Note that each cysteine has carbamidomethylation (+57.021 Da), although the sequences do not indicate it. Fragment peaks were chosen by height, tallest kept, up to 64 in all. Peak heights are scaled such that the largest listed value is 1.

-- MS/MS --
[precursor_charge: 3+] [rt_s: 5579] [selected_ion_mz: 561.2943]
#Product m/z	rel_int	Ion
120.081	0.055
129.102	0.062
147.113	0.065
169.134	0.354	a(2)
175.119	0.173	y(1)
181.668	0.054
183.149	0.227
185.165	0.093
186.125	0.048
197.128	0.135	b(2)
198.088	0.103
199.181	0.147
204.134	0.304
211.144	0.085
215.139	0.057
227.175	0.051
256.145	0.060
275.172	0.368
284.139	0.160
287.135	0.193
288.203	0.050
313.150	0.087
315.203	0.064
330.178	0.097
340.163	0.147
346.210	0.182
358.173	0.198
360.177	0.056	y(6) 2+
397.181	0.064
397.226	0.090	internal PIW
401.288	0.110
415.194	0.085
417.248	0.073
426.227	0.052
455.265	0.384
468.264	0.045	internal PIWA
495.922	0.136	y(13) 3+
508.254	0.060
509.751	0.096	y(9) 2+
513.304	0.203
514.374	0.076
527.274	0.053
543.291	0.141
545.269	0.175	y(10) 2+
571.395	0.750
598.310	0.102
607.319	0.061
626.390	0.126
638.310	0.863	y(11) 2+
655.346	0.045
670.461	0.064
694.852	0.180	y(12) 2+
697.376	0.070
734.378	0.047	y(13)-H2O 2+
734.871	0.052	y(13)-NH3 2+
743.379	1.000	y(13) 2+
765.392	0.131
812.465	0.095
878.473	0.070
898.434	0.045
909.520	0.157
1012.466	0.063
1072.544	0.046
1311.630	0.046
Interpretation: PVPIWAALDTDRGDR (0.99)
Mods: none; Elemental formula: C74H116N22O23; Precursor error: +1.6 ppm; Share of listed intensity explained: 36%; Cleavages seen: 7 of 14; Neutral mass: 1680.861 Da

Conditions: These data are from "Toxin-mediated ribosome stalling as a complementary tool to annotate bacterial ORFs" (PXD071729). Species: Mycobacterium tuberculosis H37Rv. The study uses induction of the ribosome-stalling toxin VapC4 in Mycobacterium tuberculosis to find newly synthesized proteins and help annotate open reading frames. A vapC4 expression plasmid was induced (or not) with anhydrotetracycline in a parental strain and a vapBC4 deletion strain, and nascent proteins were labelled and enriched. For digestion, trypsin was used. The peptides were measured on Orbitrap Eclipse.